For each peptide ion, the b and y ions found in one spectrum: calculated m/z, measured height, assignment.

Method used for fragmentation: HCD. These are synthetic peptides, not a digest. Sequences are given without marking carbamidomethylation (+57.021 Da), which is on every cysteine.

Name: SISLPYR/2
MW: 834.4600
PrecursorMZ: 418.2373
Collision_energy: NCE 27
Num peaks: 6
175.119 4 y1
201.123 16 b2
288.155 4 b3
435.235 23 y3
548.319 6 y4
635.351 100 y5

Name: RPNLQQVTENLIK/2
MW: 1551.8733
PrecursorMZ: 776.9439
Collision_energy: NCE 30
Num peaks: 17
147.113 54 y1
260.197 46 y2
373.281 8 y3
469.264 15 b8²⁺
487.324 15 y4
533.786 15 b9²⁺
590.807 85 b10²⁺
609.347 8 b5
647.349 100 b11²⁺
717.414 8 y6
737.405 15 b6
836.474 38 b7
937.521 23 b8
1066.564 38 b9
1180.607 54 b10
1293.691 69 b11
1406.775 31 b12

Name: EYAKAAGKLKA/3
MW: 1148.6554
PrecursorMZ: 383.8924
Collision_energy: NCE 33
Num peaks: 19
218.150 80 y2
230.168 3 y4²⁺
258.679 19 y5²⁺
293.113 5 b2
294.197 20 y6²⁺
329.716 15 y7²⁺
331.234 52 y3
393.763 62 y8²⁺
429.282 45 y9²⁺
459.329 15 y4
466.764 4 b9²⁺
510.814 11 y10²⁺
516.350 73 y5
530.811 30 b10²⁺
563.282 3 b5
587.388 68 y6
658.425 100 y7
786.520 10 y8
857.557 3 y9